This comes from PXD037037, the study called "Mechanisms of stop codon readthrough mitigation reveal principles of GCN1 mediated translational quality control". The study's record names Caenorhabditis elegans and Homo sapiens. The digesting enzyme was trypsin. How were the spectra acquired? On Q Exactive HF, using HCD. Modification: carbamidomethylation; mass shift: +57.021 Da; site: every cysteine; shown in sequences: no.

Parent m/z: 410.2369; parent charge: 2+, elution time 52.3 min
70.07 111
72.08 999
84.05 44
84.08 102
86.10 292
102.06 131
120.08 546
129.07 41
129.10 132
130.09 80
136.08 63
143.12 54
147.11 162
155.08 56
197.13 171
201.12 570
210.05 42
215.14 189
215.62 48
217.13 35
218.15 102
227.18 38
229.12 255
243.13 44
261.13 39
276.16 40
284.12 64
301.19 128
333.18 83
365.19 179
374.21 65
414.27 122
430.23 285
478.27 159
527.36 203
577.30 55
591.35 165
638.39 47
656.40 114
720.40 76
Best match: VEILM(ox)AK (0.99)
Intensity explained: 72%
Source protein: Uncharacterized protein C44B7.5 (C44B7.5, Q18594)
Location: 175-181
Protein's organism: Caenorhabditis elegans
Order taken from the database: none
Marked peaks:
72.08 → imm. V
84.05 → imm. E-H2O
84.08 → imm. K-NH3
86.10 → imm. L/I
102.06 → imm. E
129.10 → y1-H2O+
130.09 → y1-NH3+
147.11 → y1+
201.12 → a2+
215.14 → internal EI-CO
218.15 → y2+
227.18 → internal IL
229.12 → b2+
243.13 → internal EI
261.13 → internal LM(ox)
301.19 → y3-CH4SO+
365.19 → y3+
374.21 → internal ILM(ox)
414.27 → y4-CH4SO+
478.27 → y4+
527.36 → y5-CH4SO+
591.35 → y5+
656.40 → y6-CH4SO+
720.40 → y6+